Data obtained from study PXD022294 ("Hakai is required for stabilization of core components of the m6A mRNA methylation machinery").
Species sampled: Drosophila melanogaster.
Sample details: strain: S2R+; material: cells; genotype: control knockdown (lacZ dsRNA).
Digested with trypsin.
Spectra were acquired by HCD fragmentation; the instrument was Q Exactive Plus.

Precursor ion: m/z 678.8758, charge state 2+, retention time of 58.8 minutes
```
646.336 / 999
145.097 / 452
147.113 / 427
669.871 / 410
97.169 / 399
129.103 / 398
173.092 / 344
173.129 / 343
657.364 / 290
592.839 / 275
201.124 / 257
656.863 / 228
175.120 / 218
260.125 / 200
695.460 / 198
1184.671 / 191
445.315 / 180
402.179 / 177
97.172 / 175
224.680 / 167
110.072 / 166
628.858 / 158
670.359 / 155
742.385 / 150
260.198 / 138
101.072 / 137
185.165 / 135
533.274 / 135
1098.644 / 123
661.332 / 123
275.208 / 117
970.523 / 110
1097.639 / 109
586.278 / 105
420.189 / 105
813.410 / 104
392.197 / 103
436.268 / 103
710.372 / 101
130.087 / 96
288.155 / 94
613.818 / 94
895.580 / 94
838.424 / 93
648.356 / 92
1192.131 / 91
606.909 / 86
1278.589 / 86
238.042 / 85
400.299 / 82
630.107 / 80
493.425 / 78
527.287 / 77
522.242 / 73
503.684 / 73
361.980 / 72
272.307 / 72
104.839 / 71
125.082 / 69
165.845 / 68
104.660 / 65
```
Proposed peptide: TASSDTVLHGLKK, confident, 99%
Calculated mass: 1355.7409 Da | Error: -2.8 ppm | Backbone bonds with an ion: 7 of 12 | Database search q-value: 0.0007 | Neutral mass: 1355.737 Da | Stretches of unproven order: T1-A2, S4-D5, T6-V7, L8-H9, G10-L11
Ions assigned:
imm. H	110.072
y1-H2O	129.103
y1-NH3	130.087
a2	145.097
y1	147.113
b2	173.092
b3	260.125
y2	275.208
int HGLK	436.268
y4	445.315
y11++	592.839
p-H2O++	669.871
p-NH3++	670.359
y6	695.460
y8	895.580
y10	1097.639
y10 13C	1098.644
y11	1184.671